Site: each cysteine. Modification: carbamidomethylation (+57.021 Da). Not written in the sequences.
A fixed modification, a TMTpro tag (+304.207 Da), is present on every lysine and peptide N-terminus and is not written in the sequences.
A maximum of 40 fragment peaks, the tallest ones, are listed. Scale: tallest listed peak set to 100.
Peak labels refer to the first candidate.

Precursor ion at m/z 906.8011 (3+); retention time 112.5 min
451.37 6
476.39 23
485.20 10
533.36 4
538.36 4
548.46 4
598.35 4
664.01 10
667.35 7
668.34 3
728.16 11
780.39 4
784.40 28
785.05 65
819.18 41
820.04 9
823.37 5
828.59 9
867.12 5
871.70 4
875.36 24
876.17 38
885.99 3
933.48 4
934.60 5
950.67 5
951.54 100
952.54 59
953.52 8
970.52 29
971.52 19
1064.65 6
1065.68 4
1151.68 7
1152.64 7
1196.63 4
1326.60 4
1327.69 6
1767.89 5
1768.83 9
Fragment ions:
* 451.37 = y1 +K
* 538.36 = y2 +S
* 951.54 = y6
* 476.39 = y6^2
* 1064.65 = y7 +L
* 1151.68 = y8 +S
* 823.37 = b5
* 970.52 = b6 +F
* 598.35 = b8^2 +PQ
* 1326.60 = b9 +M
* 664.01 = b9^2
* 728.16 = b10^2 +Q
* 784.40 = b11^2 +L
* 1767.89 = b13 +SL
* 934.60 = y6-NH3
* 819.18 = b12-H2O^2
* 875.36 = y13^2 or b13-H2O^2
* 952.54 = y6 13C
* 971.52 = b6 13C
* 1065.68 = y7 13C
Match: NTSTDFPQMQLSLPSDNSK [highly likely]
PTMs: only the fixed ones | Theoretical neutral mass: 2717.3827 Da | Precursor mass error: -0.5 ppm | Protein's organism: Homo sapiens | Neutral mass: 2717.381 Da | Order not shown by the fragments: N1-D5, P7-Q8, P14-N17

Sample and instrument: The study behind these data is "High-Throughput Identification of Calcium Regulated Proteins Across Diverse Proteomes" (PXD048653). The biological material was derived from Homo sapiens. Sample details: strain: HEK293T; material: cell lysate, soluble fraction after heating; treatment: thermal gradient 42-62 °C (PISA); fraction: 3. Digestion was done with trypsin. Instrument: Orbitrap Eclipse; fragmentation: CID. Fragment m/z values are accurate only to about 0.5.